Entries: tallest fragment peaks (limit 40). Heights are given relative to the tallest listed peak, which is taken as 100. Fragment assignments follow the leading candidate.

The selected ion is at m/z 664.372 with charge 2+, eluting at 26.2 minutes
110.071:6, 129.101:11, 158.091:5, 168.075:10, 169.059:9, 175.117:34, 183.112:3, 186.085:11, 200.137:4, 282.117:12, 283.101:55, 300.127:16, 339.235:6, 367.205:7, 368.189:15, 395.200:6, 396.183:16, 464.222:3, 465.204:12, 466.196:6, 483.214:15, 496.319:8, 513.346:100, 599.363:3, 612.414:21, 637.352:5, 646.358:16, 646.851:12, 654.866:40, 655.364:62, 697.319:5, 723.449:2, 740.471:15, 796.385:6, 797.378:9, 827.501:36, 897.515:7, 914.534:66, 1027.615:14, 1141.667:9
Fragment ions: y1 = 175.117 | y4 = 513.346 | y5 = 612.414 | y6 = 740.471 | y7 = 827.501 | y8 = 914.534 | y9 = 1027.615 | y10 = 1141.667 | b2 = 186.085 | b3 = 300.127 | y4-17 = 496.319 | y6-17 = 723.449 | y8-17 = 897.515 | b2-18 = 168.075 | b2-17 = 169.059 | b3-18 = 282.117 | b3-17 = 283.101 | b4-18 = 395.200 | b4-17 = 396.183 | b5-17 = 483.214 | b7-18 = 697.319 | b8-18 = 796.385 | b8-17 = 797.378 | a2 = 158.091 | p-18(2+) = 654.866 | p-17(2+) = 655.364 | int PLK = 339.235
Putative peptide: QGNLSSQVPLKR with an M+1 precursor
Confidence in the match: fairly confident
Monoisotopic mass: 1325.7415 Da; Explained intensity: 85%; Backbone bonds with an ion: 8 of 11; Order not shown by the fragments: Q1-G2, P9-K11

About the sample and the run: The biological source of the sample is Homo sapiens. The proteins had been digested by trypsin. Fragment ions were generated by HCD.